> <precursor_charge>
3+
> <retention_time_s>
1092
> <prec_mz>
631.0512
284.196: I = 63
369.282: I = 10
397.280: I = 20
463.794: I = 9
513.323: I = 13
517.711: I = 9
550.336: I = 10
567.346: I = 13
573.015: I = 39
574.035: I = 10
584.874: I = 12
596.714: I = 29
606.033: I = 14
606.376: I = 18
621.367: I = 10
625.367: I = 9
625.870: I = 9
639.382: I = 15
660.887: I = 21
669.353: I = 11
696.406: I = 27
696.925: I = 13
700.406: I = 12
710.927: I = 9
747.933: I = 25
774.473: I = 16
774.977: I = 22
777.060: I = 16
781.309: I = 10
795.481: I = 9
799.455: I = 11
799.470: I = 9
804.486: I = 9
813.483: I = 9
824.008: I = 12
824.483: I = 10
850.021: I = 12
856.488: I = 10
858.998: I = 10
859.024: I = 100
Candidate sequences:
1) AVLLPKKSSATVGPKAPAVG - probable
PTMs: none; Molecular formula: C86H151N23O24; Bond coverage: 7 of 19; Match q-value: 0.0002; Organism: Mus musculus; Observed mass: 1890.132 Da; Residues whose order the peaks leave open: A1-L3, P5-T11, P14-A16, P17-A18, V19-G20
Matched peaks: 639.382 [y7] | 696.406 [y8] | 795.481 [y9] | 747.933 [y16^2] | 804.486 [y17^2] | 284.196 [b3] | 397.280 [b4] | 774.977 [b16^2] | 859.024 [b18^2] | 850.021 [b18-18^2] | 625.367 [prec-17^3]

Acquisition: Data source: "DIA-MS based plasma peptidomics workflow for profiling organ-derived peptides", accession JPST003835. Sample from Mus musculus. Experimental condition: material: pancreas; extract: endogenous peptide extract. Sample preparation did not include digestion with a protease. Which instrument? timsTOF HT.